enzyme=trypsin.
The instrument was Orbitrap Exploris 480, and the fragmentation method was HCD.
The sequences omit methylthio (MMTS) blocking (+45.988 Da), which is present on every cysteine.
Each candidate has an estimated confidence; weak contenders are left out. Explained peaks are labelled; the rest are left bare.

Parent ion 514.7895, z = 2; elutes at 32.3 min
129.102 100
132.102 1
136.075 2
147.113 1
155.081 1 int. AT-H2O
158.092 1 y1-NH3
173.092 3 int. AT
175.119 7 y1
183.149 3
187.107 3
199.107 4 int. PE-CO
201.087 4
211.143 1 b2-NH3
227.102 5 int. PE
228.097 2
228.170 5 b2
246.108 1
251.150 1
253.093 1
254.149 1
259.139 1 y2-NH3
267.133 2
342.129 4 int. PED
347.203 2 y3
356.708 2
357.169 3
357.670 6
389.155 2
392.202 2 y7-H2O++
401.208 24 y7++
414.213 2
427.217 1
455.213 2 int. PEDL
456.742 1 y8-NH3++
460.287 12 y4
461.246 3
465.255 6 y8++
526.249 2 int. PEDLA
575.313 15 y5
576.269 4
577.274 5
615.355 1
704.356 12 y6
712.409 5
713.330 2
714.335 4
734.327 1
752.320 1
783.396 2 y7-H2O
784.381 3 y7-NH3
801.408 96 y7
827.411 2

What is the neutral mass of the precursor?
1027.564 Da, i.e. (m/z − 1.00728) × 2.

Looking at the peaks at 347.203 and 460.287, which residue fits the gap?
The interval measures 113.084 and matches leucine or isoleucine (L/I), residue mass 113.084.

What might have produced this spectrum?
VKPEDLATR
How sure: 0.99
Could also be: none

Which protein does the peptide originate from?
Probable alanine--tRNA ligase, chloroplastic (AXG93_1864s1150, A0A176WPA5), residues 823 to 831 (shared; other genes: 1).

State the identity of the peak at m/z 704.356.
The ion y6 accounts for m/z 704.356: the last 6 residues (EDLATR), charge 1+.

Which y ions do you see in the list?
y1, y3, y4, y5, y6, y7 and y8.

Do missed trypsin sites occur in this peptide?
Zero missed sites.